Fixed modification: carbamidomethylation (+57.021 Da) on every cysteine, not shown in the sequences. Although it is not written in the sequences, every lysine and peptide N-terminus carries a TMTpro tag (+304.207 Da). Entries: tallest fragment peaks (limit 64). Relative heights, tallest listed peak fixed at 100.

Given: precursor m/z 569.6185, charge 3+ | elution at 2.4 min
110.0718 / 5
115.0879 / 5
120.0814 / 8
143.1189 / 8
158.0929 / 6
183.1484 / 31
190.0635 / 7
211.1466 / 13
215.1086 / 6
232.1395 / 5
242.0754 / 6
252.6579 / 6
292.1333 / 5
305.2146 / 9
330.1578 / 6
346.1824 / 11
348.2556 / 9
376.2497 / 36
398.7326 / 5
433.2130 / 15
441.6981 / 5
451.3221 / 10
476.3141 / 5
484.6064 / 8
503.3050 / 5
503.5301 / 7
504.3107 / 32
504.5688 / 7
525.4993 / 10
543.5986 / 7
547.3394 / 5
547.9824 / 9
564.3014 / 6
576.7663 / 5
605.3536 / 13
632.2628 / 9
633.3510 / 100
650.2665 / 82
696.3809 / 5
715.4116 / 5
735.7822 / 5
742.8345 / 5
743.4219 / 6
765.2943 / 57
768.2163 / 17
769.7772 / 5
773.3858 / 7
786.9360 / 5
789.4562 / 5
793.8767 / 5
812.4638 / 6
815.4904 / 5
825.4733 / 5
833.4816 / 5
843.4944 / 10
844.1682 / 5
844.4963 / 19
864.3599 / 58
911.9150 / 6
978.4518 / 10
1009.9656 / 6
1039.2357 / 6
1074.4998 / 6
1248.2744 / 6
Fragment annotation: b3 (633.3510), y7 (650.2665), y9 (864.3599), y8 (765.2943), b1 (376.2497), b2 (504.3107), y5 (433.2130), a3 (605.3536), y4 (346.1824), b5 (843.4944), intact tag (305.2146), a1 (348.2556), y7-H2O (632.2628), y1-NH3 (158.0929), y11 (1074.4998), y2 (232.1395), b5-H2O (825.4733), a2 (476.3141), a5 (815.4904)
Matches:
* AQEPLVDGCSGGGR [0.99]
Molecular formula: C63[13C]7H116N20[15N]2O25S
Calculated monoisotopic mass: 1705.8378 Da
Error: -2.4 ppm
Share of listed intensity explained: 58%
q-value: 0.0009
Protein match: Endoplasmic reticulum metallopeptidase 1 (ERMP1, Q7Z2K6)
Residues the ladder does not order: P4-L5, G8-C9, G13-R14

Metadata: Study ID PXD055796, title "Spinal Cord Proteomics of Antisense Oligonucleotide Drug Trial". The sample analysed here came from Homo sapiens. Proteins were subjected to digestion with trypsin. Recorded with HCD fragmentation (instrument: Orbitrap Astral).